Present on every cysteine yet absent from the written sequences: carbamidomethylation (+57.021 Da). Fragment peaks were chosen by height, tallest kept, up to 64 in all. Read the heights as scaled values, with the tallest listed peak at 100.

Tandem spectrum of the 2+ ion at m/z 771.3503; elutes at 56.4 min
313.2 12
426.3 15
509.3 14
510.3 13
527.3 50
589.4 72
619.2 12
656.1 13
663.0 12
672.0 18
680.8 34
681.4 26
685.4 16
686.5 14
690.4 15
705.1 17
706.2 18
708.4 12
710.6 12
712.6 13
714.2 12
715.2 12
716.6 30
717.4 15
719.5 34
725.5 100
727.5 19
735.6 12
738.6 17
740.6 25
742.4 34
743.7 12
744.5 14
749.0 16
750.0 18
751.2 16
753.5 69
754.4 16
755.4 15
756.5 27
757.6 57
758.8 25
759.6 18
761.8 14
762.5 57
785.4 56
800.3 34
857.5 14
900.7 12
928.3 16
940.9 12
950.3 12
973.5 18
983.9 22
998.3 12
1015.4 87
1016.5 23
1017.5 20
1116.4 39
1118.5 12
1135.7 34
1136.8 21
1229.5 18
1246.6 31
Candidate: ALQLTSQDCTQNY
Assignment confidence: 99%
Modifications: only the fixed ones
Chemical formula: C63H100N18O25S
Theoretical neutral mass: 1540.6828 Da
Bond coverage: 8 of 12
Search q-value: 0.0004
Protein: Cubilin (CUBN, O60494)
Taxon: Homo sapiens
Order taken from the database: A1-Q3, C9-T10, N12-Y13
Peak identities: 313.2 b3 | 426.3 b4 | 509.3 b5-H2O | 527.3 b5 | 685.4 y5 | 742.4 b7 | 762.5 parent-H2O++ | 800.3 y6 | 857.5 b8 | 928.3 y7 | 998.3 y8-NH3 | 1015.4 y8 | 1016.5 y8 M+1 | 1116.4 y9 | 1118.5 b10 | 1229.5 y10 | 1246.6 b11

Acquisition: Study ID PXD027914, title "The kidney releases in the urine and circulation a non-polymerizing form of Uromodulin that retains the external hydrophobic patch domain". The sample comes from Homo sapiens. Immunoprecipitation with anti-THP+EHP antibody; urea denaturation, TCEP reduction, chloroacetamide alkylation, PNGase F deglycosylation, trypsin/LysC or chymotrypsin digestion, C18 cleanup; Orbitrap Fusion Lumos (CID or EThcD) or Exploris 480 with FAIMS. Proteins were cut into peptides with chymotrypsin. The method of fragmentation was CID. MS2 resolution: low (0.5 m/z tolerance).